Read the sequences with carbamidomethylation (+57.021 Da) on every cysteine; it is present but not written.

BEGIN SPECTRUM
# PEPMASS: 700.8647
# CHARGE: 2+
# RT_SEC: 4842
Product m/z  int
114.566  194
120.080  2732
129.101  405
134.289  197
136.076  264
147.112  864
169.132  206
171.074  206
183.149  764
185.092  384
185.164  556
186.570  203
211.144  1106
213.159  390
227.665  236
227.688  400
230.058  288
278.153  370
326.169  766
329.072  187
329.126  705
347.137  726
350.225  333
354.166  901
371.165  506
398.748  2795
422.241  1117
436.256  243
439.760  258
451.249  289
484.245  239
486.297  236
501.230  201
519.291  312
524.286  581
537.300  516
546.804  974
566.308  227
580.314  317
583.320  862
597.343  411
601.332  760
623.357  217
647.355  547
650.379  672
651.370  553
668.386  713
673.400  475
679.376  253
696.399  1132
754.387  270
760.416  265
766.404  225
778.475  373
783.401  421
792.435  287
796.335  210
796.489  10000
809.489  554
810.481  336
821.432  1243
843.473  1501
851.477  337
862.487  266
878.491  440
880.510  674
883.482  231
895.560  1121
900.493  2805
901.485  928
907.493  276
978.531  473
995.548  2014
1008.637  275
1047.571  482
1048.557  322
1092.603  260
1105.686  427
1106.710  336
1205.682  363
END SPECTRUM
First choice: (pyro)-EEIFGPVQQIMK (likely, 75%)
Observed mass: 1399.715 Da
Interpreted peaks:
imm F 120.080
y1-H2O 129.101
y1 147.112
y2 278.153
a3 326.169
b3 354.166
y7^2 422.241
b4 501.230
y4 519.291
y9^2 524.286
y5 647.355
b7 754.387
y7 843.473
y8-NH3 883.482
y8 900.493
y9 1047.571

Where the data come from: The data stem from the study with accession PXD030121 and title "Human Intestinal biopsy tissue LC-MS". organism=Homo sapiens. Recorded for this sample: material: colon biopsy tissue; clinical group: severe ulcerative colitis; treatment: none (no infliximab history). The enzyme used for digestion was trypsin. For these measurements the instrument was Orbitrap Exploris 480 and fragmentation was done by HCD.